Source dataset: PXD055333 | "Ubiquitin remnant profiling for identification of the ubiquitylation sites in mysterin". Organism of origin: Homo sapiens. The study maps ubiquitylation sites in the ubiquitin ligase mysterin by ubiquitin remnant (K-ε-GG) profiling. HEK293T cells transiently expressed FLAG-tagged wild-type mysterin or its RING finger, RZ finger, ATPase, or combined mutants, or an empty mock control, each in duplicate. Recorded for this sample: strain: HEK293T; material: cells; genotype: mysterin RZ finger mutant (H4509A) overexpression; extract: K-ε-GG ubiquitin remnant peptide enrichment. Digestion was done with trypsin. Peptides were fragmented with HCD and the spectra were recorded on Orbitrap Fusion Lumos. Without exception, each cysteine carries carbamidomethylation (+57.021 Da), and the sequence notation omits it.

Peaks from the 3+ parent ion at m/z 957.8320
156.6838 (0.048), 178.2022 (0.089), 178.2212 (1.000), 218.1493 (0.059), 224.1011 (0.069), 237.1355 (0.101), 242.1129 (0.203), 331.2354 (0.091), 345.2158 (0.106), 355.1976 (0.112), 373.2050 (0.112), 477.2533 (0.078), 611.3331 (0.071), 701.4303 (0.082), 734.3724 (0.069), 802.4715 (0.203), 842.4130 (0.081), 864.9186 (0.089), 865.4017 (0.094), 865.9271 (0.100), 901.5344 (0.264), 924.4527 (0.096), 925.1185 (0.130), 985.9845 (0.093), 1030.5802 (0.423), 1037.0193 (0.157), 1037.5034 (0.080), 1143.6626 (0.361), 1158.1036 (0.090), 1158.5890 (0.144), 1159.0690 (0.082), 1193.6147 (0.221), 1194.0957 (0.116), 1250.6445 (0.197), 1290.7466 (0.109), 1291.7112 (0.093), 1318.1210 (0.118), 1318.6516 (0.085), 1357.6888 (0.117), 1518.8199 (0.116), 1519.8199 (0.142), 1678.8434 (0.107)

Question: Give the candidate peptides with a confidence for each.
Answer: GTTILAK(gg)HAWCGGNFLEVTEQILAK
Confidence: almost certain

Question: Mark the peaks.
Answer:
- y2, 218.1493
- b3-H2O, 242.1129
- y3, 331.2354
- a4, 345.2158
- b4-H2O, 355.1976
- b4, 373.2050
- y6, 701.4303
- b13²⁺, 734.3724
- y7, 802.4715
- b15²⁺, 864.9186
- y8, 901.5344
- y16-NH3²⁺, 924.4527
- b17²⁺, 985.9845
- y9, 1030.5802
- y18²⁺, 1037.0193
- y10, 1143.6626
- y19²⁺, 1158.1036
- y20²⁺, 1193.6147
- y11, 1290.7466
- b23-H2O²⁺, 1318.6516
- y14, 1518.8199
- y14 M+1, 1519.8199
- y15, 1678.8434

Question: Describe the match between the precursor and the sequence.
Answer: The theoretical m/z is 957.8322, which gives an error of -0.3 ppm.